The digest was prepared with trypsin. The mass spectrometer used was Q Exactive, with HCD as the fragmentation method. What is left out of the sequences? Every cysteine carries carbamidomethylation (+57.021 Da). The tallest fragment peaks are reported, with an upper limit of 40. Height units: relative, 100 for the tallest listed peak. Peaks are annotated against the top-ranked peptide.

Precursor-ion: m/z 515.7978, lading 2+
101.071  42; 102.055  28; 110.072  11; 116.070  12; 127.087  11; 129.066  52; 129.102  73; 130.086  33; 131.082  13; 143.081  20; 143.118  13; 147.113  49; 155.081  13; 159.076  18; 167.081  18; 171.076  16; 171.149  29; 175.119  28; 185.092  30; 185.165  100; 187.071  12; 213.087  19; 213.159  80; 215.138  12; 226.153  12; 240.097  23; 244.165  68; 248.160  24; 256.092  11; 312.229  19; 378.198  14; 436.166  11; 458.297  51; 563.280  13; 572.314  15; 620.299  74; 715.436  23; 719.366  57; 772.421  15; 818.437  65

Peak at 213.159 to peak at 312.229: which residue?
Delta = 99.070; match: valine (V) (residue mass 99.068).

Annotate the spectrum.
- 147.113: y1+
- 378.198: y4+
- 563.280: y6+
- 620.299: y7+
- 719.366: y8+
- 818.437: y9+
- 213.159: b2+
- 312.229: b3+
- 129.102: y1-H2O+
- 130.086: y1-NH3+
- 185.165: a2+
- 101.071: imm. Q

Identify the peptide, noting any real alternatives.
1) IVVVGGQSSGK (prob. 99%)

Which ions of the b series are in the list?
b2 and b3.

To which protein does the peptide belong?
Uncharacterized protein (D9Q98_001183, A0A9D4U045), residues 39 to 49.

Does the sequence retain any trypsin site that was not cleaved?
No site was missed.

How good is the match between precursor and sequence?
Expected m/z 515.7982; deviation -0.8 ppm.